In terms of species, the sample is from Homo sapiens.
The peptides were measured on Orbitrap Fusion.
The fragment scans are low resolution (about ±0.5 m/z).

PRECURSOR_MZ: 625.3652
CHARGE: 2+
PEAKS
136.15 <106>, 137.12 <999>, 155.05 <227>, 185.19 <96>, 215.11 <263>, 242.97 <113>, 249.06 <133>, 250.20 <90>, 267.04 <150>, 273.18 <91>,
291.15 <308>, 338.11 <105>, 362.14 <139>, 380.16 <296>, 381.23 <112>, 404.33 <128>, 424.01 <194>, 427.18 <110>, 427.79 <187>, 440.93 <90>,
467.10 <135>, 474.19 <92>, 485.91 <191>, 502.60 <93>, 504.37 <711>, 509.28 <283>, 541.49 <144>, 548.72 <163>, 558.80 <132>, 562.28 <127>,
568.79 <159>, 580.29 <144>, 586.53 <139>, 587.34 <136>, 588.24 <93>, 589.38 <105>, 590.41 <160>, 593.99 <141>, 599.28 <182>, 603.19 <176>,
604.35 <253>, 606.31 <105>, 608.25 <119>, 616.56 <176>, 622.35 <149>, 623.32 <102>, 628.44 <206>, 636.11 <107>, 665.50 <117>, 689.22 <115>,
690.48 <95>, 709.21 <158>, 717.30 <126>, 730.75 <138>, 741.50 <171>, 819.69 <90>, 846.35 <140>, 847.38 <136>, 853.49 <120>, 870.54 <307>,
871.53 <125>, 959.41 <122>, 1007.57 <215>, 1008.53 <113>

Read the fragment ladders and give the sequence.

With a charge of 2+, the precursor at m/z 625.3652 amounts to 1248.716 Da as a neutral molecule.

The y-ion series, read from the C-terminus, with a start of 19.018 (water plus a proton):
y 155.05: +136.03 = a gap, left open
y 291.15: +136.10 = a gap, left open
y 404.33: +113.18 = L/I
y 541.49: +137.16 = H
y 628.44: +86.95 = S
y 741.50: +113.06 = L/I
y 870.54: +129.04 = E
y 1007.57: +137.03 = H
MH+ minus the last y ion: 242.15 = a gap that could be E + L/I, or K/Q + N

b ions: N-terminus first, starting mass one proton (1.007):
b2 242.97: +241.96 = a gap that could be E + L/I, or K/Q + N
b3 380.16: +137.19 = H
b4 509.28: +129.12 = E
b5 622.35: +113.07 = L/I
b7 846.35: +224.00 = a gap that could be H + S
b8 959.41: +113.06 = L/I
The whole peptide (MH+ - H2O) lies 272.30 above the last b ion, matching a gap, left open

What the steps support is (241.96 Da)HELSHL(136.10 Da)(136.03 Da); they leave the rest open. Read L as L or I.

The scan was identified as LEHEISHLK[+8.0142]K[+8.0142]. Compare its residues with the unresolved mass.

LE weighs 242.127, for the gap of 241.96.
K[+8.0142] weighs 136.109, for the gap of 136.10.
K[+8.0142] weighs 136.109, for the gap of 136.03.
Peptide mass: 1248.716 Da (calculated).

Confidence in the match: very strong
Explained peaks: 155.05 -> y(1) | 291.15 -> y(2) | 404.33 -> y(3) | 541.49 -> y(4) | 628.44 -> y(5) | 741.50 -> y(6) | 870.54 -> y(7) | 1007.57 -> y(8) | 504.37 -> y(8)++ | 568.79 -> y(9)++ | 242.97 -> b(2) | 380.16 -> b(3) | 509.28 -> b(4) | 622.35 -> b(5) | 846.35 -> b(7) | 959.41 -> b(8) | 137.12 -> y(1)-H2O | 273.18 -> y(2)-H2O | 853.49 -> y(7)-NH3 | 362.14 -> b(3)-H2O | 604.35 -> b(5)-H2O | 215.11 -> a(2) | 616.56 -> precursor-H2O++ | 871.53 -> y(7) isotope | 1008.53 -> y(8) isotope